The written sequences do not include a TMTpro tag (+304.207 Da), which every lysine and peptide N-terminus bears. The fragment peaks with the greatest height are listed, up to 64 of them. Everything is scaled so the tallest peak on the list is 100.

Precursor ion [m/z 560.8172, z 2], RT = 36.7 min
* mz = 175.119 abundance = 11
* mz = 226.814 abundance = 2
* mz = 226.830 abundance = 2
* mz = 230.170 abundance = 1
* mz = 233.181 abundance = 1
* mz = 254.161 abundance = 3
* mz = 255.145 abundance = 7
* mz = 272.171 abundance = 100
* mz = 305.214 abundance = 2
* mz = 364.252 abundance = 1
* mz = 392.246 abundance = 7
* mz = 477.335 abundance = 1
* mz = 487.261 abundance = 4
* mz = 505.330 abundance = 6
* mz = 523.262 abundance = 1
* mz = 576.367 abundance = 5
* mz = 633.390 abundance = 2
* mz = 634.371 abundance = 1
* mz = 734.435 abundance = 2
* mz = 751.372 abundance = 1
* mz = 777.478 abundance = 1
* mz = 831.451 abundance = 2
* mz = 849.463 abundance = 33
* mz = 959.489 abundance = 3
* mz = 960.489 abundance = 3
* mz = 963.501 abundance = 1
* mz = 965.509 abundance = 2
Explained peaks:
175.119  y1
254.161  y2-H2O
255.145  y2-NH3
272.171  y2
305.214  tag ion
364.252  a1
392.246  b1
477.335  a2
505.330  b2
576.367  b3
633.390  b4
734.435  b5
831.451  b6-H2O
849.463  b6
Candidate peptides: {"SLAGTDPR": "99%"}
Modifications: only the fixed ones | Error: -0.9 ppm | Matched intensity: 88% | Bond coverage: 7 of 7 | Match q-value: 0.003 | Source protein: diguanylate cyclase (Bd3766, Q6MGZ9) | Organism: Bdellovibrio bacteriovorus | Neutral mass: 1119.620 Da | Stretches of unproven order: none

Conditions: Material from Bdellovibrio bacteriovorus HD100 was analysed. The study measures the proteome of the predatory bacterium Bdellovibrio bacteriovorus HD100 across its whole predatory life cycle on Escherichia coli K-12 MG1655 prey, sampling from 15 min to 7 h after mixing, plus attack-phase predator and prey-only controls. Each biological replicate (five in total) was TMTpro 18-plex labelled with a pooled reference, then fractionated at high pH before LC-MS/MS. Recorded for this sample: strain: HD100 and K-12 MG1655; material: cell pellet; genotype: wild type; medium: Ca/HEPES buffer. The digestion used trypsin. Acquired on Orbitrap Fusion Lumos.